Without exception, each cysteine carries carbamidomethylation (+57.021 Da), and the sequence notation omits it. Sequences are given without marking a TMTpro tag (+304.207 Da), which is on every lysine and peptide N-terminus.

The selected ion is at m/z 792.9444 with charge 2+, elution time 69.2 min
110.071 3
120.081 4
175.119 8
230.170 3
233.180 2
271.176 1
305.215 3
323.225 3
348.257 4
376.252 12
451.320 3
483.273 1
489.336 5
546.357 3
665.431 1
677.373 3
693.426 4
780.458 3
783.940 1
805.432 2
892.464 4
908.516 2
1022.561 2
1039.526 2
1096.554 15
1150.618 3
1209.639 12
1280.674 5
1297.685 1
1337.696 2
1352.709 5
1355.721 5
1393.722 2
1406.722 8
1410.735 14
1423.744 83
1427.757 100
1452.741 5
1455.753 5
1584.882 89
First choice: AIGFSQGGQFLR [almost certain, 99%]
PTMs: only the fixed ones; Monoisotopic mass: 1583.8745 Da; Matched intensity: 43%; Protein: Palmitoyl-protein thioesterase 1 (Ppt1, P45479); Termini: one end was not made by the enzyme
Ion assignments: 175.119 [y1 +R] | 677.373 [y6] | 805.432 [y7 +Q] | 892.464 [y8 +S] | 1039.526 [y9 +F] | 1096.554 [y10 +G] | 1209.639 [y11 +I] | 376.252 [b1 +A] | 489.336 [b2 +I] | 546.357 [b3 +G] | 693.426 [b4 +F] | 780.458 [b5 +S] | 908.516 [b6 +Q] | 1022.561 [b8 +GG] | 1150.618 [b9 +Q] | 1297.685 [b10 +F] | 271.176 [y2-NH3] | 348.257 [a1] | 665.431 [a4] | 783.940 [p-H2O^2+] | 1584.882 [p] | 120.081 [F immonium] | 305.215 [cleaved tag]

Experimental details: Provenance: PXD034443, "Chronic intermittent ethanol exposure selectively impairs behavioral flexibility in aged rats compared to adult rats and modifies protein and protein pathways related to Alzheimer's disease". The sample derives from Rattus norvegicus. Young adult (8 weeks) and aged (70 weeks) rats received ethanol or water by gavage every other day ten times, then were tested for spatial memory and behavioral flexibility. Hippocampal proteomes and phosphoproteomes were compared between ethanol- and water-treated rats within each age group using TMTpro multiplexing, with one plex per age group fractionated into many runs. Sample conditions: material: hippocampus; time: aged (70 weeks old at start); tmt mix: ethanol gavage and water gavage rats; fraction: 13. Digest: trypsin. What were the spectra measured on? Q Exactive HF.